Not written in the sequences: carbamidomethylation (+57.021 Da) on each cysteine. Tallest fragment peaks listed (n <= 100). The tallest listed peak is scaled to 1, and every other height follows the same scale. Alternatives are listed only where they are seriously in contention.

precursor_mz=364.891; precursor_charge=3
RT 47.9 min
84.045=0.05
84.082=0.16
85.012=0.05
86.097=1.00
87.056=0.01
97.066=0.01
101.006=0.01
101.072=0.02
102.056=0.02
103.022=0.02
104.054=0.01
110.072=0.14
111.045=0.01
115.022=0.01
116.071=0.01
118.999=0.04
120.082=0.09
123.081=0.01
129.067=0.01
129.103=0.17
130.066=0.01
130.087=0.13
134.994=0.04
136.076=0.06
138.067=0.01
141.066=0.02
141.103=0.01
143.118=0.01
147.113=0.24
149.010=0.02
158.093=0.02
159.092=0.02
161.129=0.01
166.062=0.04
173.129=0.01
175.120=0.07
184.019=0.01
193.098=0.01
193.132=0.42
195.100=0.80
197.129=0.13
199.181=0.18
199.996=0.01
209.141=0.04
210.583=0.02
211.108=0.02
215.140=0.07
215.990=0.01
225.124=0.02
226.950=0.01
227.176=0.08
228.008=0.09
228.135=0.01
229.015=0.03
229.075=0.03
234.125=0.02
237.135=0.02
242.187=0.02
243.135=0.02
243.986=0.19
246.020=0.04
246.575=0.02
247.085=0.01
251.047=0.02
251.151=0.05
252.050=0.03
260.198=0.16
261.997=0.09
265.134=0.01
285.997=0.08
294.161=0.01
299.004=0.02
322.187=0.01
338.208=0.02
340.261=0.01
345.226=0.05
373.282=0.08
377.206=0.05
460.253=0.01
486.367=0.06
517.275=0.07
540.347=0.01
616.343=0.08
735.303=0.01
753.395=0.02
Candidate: LIIHVGN[+0.9840]GLR
Confidence: good
Modifications: deamidation on N7 | Formula: C49H85N15O13 | Monoisotopic mass: 1091.6451 Da | Bond coverage: 7 of 9 | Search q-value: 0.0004 | From protein: Putative cytochrome c6 (Soluble cytochrome f, cytochrome c553) (petJ, Q1Q7J0) | Position in protein: 79-88 | Organism: Kuenenia stuttgartiensis | Precursor neutral mass: 1091.651 Da | Order not fixed by the main ion series: G8-L9
Peak annotations: y(1) at 175.120 | y(3) at 345.226 | y(4) at 460.253 | y(5) at 517.275 | y(6) at 616.343 | y(7)²⁺ at 377.206 | b(2) at 227.176 | b(3) at 340.261 | y(1)-NH3 at 158.093 | a(2) at 199.181 | immonium L/I at 86.097 | immonium H at 110.072

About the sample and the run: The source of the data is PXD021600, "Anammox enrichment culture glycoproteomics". Species in the dataset: Candidatus Kuenenia stuttgartensis and Candidatus Brocadia sapporoensis. The sample: material: enrichment culture biomass. enzyme=trypsin. Precursors were fragmented using HCD; instrument: Q Exactive.